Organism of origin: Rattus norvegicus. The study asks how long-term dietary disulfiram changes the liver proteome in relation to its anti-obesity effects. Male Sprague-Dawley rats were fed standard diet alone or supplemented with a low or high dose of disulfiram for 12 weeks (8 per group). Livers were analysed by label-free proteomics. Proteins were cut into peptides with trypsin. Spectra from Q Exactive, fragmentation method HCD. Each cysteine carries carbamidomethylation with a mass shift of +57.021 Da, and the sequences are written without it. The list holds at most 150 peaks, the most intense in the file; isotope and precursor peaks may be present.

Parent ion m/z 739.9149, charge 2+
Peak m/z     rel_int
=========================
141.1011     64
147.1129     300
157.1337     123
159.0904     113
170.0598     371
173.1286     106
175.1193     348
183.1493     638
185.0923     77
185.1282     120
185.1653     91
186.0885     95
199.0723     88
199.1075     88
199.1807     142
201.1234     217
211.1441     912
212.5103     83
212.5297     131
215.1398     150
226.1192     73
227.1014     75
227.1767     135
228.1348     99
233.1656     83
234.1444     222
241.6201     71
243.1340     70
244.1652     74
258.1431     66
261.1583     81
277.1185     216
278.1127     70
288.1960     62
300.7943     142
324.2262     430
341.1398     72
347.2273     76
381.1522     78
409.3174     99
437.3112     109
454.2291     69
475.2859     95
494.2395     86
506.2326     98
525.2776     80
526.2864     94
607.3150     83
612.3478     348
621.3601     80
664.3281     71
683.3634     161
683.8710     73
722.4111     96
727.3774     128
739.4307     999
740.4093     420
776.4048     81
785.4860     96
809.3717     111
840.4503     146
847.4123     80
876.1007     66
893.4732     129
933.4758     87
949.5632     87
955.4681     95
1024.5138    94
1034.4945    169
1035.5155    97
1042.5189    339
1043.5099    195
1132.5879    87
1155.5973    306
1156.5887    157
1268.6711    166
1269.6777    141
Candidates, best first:
  IPLLSDLN(deam)HQISK 0.99
Modifications: deamidation on N8 | Formula: C66H111N17O21 | Share of listed intensity explained: 47% | Bonds covered: 12 of 12 | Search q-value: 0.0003 | Observed mass: 1477.815 Da | Residues the ladder does not order: none
Fragment matches: 147.1129: y1 | 173.1286: internal-LS-CO | 183.1493: a2 | 199.1807: internal-LL-CO | 201.1234: internal-LS | 211.1441: b2 | 227.1767: internal-LL | 234.1444: y2 | 324.2262: b3 | 347.2273: y3 | 381.1522: internal-N(deam)HQ | 409.3174: a4 | 437.3112: b4 | 475.2859: y4 | 526.2864: internal-PLLSD | 612.3478: y5 | 621.3601: b6-H2O | 683.3634: y12^2 | 683.8710: y12^2 iso1 | 727.3774: y6 | 840.4503: y7 | 955.4681: y8 | 1024.5138: y9-H2O | 1042.5189: y9 | 1132.5879: b10 | 1155.5973: y10 | 1268.6711: y11 | 1269.6777: y11 iso1